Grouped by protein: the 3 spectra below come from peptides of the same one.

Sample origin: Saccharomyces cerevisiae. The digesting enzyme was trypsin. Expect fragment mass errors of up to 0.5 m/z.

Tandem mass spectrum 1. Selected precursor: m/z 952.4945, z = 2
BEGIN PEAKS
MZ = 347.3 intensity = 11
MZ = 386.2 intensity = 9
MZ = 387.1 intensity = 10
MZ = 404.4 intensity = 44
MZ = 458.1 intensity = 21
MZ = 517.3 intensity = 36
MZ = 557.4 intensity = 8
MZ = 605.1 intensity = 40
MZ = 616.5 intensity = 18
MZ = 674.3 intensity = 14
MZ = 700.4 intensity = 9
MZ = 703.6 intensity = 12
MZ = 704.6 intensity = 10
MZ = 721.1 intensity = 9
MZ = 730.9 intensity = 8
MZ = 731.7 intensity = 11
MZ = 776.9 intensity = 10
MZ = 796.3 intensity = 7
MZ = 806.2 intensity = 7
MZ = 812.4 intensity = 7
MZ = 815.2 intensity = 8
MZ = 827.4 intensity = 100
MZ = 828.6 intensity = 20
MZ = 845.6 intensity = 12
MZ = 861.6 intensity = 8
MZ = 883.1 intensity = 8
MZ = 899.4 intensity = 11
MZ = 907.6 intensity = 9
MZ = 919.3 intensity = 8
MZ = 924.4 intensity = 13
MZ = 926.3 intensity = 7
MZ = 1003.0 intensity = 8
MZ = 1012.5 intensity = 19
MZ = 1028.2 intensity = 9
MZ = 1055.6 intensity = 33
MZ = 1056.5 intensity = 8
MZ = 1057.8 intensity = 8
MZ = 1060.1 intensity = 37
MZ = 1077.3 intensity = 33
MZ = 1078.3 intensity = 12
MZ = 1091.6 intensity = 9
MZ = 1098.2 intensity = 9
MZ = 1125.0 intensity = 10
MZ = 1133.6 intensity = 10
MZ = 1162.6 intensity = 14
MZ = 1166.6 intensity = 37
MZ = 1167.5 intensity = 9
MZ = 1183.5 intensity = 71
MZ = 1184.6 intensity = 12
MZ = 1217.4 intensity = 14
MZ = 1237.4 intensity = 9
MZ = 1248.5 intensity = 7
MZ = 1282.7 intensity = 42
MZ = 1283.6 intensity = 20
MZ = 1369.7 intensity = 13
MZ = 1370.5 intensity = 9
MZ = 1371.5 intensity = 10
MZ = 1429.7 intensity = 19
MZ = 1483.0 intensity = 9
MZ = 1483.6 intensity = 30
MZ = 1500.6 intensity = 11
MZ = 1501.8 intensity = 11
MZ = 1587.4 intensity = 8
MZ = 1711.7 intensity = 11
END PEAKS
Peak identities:
- y5, 517.3
- y6 +V, 616.5
- y8 +PN, 827.4
- y10 +NN, 1055.6
- y11 +Q, 1183.5
- y12 +V, 1282.7
- y13 +F, 1429.7
- y15++ +QA, 815.2
- b9, 1077.3
- y9-NH3, 924.4
- y11-NH3, 1166.6
- b4-NH3, 458.1
- b5-NH3, 605.1
- b12-H2O, 1369.7
- b3-H2O or y4-H2O, 386.2
- b3-NH3 or y4-NH3, 387.1
- y4 or b3, 404.4
- b13-NH3 or y14-NH3, 1483.6
- b13 or y14, 1500.6
- y8 isotope, 828.6
- y10 isotope, 1056.5
- b9 isotope, 1078.3
- y11-NH3 isotope, 1167.5
- y11 isotope, 1184.6
- y12 isotope, 1283.6
Possible sequences: {"QFQAFVQNNPNVISAAR": "almost certain, 99%"}

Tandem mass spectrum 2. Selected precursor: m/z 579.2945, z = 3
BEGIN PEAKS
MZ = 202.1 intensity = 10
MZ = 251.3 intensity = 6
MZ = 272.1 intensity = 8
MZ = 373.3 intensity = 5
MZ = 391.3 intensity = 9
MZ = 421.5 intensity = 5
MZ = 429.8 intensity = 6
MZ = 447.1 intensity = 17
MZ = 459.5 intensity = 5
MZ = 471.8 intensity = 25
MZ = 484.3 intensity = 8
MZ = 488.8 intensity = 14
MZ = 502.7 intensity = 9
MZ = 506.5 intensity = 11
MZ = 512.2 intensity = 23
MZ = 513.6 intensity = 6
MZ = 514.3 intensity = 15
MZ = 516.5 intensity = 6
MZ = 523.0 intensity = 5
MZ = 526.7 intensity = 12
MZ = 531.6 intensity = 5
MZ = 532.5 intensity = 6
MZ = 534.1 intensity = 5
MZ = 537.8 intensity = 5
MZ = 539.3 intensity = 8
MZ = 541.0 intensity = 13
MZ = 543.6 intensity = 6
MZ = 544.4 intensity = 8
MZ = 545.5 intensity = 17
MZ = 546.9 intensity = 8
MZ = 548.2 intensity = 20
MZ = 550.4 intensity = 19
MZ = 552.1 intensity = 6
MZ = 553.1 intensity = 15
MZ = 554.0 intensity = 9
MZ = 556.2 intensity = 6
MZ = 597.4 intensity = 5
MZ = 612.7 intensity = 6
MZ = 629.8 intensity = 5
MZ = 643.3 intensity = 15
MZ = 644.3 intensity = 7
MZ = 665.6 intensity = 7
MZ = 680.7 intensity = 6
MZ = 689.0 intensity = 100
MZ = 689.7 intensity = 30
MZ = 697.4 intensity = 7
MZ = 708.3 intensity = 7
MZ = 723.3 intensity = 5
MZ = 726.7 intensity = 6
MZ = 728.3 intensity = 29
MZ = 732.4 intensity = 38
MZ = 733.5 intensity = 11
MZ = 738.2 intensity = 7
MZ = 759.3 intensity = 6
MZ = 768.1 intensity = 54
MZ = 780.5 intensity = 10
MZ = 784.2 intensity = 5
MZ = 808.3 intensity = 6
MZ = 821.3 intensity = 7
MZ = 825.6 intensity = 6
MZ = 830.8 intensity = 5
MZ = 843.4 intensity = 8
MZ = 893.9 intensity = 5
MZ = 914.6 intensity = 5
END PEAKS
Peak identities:
- y2 +PR, 272.1
- y4 +NK, 514.3
- y5 +E, 643.3
- y6 +H, 780.5
- y7++ +L, 447.1
- y11++, 689.0
- y12++ +S, 732.4
- y12+++, 488.8
- y13++ +A, 768.1
- y14+++ +N, 550.4
- b2 +SN, 202.1
- b8, 843.4
- y5 isotope, 644.3
Possible sequences: {"SNASPEKELHENKPR": "almost certain, 99%"}

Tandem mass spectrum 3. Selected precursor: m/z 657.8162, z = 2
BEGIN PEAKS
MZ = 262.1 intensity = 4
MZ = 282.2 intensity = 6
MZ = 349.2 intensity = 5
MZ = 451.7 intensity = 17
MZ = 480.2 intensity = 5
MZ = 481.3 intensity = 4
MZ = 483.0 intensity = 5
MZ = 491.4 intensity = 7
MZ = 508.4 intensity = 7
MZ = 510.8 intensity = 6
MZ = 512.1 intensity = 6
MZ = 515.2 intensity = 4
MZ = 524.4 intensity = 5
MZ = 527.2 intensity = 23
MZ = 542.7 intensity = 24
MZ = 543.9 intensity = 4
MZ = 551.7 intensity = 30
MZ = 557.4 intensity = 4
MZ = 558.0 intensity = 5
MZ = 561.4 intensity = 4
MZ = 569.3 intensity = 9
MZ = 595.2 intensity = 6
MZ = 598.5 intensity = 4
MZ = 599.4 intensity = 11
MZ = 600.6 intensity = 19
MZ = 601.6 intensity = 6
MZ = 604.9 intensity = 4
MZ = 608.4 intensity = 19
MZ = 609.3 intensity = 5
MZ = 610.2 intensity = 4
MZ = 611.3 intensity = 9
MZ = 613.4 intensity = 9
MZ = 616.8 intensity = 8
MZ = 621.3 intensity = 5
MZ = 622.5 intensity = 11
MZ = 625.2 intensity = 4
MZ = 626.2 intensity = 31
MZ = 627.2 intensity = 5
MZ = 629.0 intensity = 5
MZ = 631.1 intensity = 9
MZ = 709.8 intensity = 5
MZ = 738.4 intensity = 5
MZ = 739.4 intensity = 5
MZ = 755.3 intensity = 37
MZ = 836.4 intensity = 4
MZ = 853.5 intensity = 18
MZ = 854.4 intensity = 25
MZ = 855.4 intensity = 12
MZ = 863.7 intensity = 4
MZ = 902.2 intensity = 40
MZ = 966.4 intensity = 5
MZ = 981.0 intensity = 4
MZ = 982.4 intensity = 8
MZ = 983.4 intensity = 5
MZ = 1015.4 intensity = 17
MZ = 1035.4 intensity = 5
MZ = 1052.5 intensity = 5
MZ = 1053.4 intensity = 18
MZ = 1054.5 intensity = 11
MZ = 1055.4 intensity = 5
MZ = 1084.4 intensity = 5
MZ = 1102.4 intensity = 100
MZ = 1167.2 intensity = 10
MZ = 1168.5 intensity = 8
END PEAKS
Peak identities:
- y2 +DK, 262.1
- y3 +S, 349.2
- y4 +Y, 512.1
- y5 +G, 569.3
- y6 +G, 626.2
- y7 +E, 755.3
- y8 +M[Oxidation], 902.2
- y8++, 451.7
- y9 +L, 1015.4
- y10 +S, 1102.4
- y10++, 551.7
- y11++ +L, 608.4
- b9, 966.4
- b10 +S, 1053.4
- b11 +D, 1168.5
- y10-H2O, 1084.4
- y10-H2O++, 542.7
- y11-H2O++, 599.4
- b3-H2O, 282.2
- b10-H2O, 1035.4
- y6 isotope, 627.2
- b10 isotope, 1054.5
Possible sequences: {"VLSLM[Oxidation]EGGYSDK": "almost certain, 99%"}

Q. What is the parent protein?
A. Histone deacetylase HOS3 (HOS3, Q02959).

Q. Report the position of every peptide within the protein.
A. QFQAFVQNNPNVISAAR (15-31), VLSLMEGGYSDK (410-421), SNASPEKELHENKPR (530-544).

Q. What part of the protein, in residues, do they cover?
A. A total of 44 of 697 residues (6%).